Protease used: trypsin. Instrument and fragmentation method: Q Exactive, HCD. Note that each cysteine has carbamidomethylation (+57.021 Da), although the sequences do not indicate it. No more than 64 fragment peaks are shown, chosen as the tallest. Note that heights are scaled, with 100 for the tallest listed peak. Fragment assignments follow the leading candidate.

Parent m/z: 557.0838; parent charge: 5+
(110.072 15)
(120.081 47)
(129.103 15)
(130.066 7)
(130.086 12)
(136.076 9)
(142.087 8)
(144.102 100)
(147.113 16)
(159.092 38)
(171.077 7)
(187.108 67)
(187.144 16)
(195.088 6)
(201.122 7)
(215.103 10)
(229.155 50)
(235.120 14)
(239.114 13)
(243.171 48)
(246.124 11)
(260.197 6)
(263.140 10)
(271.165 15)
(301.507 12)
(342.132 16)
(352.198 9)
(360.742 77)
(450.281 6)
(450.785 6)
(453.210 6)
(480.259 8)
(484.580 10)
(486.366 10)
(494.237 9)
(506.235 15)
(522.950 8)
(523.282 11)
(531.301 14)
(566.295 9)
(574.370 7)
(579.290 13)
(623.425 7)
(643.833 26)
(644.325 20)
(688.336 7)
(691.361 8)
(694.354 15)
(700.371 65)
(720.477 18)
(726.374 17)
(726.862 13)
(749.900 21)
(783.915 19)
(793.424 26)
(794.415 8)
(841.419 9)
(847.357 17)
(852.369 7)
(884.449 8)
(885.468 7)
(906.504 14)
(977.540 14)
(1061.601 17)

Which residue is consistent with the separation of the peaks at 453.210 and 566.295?
Gap of 113.085 observed, consistent with residue mass 113.084 for leucine or isoleucine (L/I).

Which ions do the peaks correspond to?
147.113  y1
260.197  y2
187.144  y3 2+
486.366  y4
623.425  y5
720.477  y6
360.742  y6 2+
1061.601  y9
531.301  y9 2+
783.915  y14 2+
522.950  y14 3+
215.103  b2
453.210  b4
566.295  b5
694.354  b6
841.419  b7
129.103  y1-H2O
130.086  y1-NH3
243.171  y2-NH3
187.108  a2
195.088  internal HG
201.122  internal VT
235.120  internal PH
239.114  internal TH
342.132  internal PED
352.198  internal THI
480.259  internal THIQ
506.235  internal PDHGV
574.370  internal PHLLL
110.072  Imm-H
120.081  Imm-F
159.092  Imm-W
523.282  y14 3+ isotope

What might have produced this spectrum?
DVTHIQFTSWPDHGVPEDPHLLLK - confident, 99%

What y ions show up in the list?
y1, y2, y3, y4, y5, y6, y9 and y14.